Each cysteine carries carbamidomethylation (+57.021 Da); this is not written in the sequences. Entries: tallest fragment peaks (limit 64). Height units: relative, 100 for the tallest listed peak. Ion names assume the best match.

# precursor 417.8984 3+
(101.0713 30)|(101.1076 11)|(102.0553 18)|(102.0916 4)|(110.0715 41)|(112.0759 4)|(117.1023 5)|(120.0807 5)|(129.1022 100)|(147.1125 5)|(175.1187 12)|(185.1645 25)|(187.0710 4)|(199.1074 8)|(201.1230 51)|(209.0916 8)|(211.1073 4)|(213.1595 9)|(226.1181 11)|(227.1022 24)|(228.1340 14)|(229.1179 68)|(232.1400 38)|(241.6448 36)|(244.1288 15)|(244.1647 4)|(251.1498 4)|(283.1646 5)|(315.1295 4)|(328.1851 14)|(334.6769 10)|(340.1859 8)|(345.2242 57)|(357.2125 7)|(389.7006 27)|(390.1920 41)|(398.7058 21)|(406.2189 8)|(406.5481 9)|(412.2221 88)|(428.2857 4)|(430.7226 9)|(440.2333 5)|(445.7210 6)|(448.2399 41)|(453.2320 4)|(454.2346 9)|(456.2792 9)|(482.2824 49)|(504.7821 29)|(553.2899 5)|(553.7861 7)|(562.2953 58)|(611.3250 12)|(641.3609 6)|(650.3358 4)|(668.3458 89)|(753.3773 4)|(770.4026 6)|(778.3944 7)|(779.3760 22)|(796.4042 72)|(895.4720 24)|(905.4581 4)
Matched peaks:
- 101.07: imm(Q)
- 101.11: a1
- 102.06: imm(E)
- 110.07: imm(H)
- 175.12: y1
- 185.16: internal-LV-CO
- 187.07: internal-GE
- 201.12: internal-DL-CO
- 213.16: internal-LV
- 226.12: b2-H2O
- 227.10: b2-NH3
- 228.13: internal-VQ
- 229.12: internal-DL
- 232.14: y2
- 241.64: y4++
- 244.13: b2
- 251.15: internal-HL
- 315.13: internal-QGE
- 328.19: internal-DLV
- 334.68: y6++
- 340.19: b3-NH3
- 345.22: y3
- 357.21: b3
- 389.70: y7-H2O++
- 390.19: y7-NH3++
- 398.71: y7++
- 412.22: prec-NH3+++
- 428.29: a4
- 445.72: b8-NH3++
- 448.24: y8++
- 454.23: b8++
- 456.28: b4
- 482.28: y4
- 504.78: y9++
- 553.29: y10-H2O++
- 553.79: y10-NH3++
- 562.30: y10++
- 611.33: y5
- 641.36: b6
- 650.34: y6-H2O
- 668.35: y6
- 753.38: b7-NH3
- 770.40: b7
- 778.39: y7-H2O
- 779.38: y7-NH3
- 796.40: y7
- 895.47: y8
Rank 1: KDLVQGEHLGR, 99%
Calculated monoisotopic mass: 1250.6731 Da | Mass error: +0.2 ppm | Matched intensity: 86% | Bond coverage: 10 of 10 | Protein: Tyrosine-protein kinase JAK1 (JAK1, P23458) | Position in protein: 581-591 | Measured neutral mass: 1250.673 Da

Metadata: The sample was obtained from Homo sapiens. Conditions of this sample: strain: A549; material: cells; treatment: TNF-alpha; extract: FLAG-TNF receptor complex pull-down, in-gel digestion; method: SILAC labelling; fraction: 3. For digestion, trypsin was used. Fragmentation = HCD.